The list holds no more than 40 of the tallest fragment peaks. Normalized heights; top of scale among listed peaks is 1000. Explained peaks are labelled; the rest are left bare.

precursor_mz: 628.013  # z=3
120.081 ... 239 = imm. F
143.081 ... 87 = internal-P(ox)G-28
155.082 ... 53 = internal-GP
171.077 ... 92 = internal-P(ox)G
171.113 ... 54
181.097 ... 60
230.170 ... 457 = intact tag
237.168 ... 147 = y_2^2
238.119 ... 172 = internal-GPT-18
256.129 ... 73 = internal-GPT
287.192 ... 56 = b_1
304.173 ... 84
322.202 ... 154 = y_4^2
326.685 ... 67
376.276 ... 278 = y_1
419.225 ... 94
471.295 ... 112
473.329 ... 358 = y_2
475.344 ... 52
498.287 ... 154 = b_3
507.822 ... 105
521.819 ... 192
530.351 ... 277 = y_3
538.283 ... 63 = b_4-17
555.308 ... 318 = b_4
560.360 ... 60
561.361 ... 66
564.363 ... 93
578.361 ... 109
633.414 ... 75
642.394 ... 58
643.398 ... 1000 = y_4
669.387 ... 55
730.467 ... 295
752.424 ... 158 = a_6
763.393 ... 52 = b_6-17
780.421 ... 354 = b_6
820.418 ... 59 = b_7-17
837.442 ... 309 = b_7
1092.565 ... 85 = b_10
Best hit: (tmt)-GPNGPQGPTGFP(ox)GPK(tmt) (good, 90%)
Mods: a TMT 6/10/11-plex tag on the N-terminus, oxidation on P12 and a TMT 6/10/11-plex tag on K15; Chemical formula: C79[13C]8H134N20[15N]2O24; Source protein: Collagen alpha-1(V) chain (COL5A1, P20908); Position in protein: 949-963; Species: Homo sapiens; Precursor neutral mass: 1881.017 Da

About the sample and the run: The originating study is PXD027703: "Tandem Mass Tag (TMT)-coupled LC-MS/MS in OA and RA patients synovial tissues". Organism(s): Homo sapiens. Conditions of this sample: run type: fraction series; material: synovial tissue; mixed groups: rheumatoid arthritis pools and osteoarthritis pools; extract: high pH reversed-phase peptide fraction. Cleaved with trypsin. Spectra were acquired by HCD fragmentation; the instrument was Q Exactive.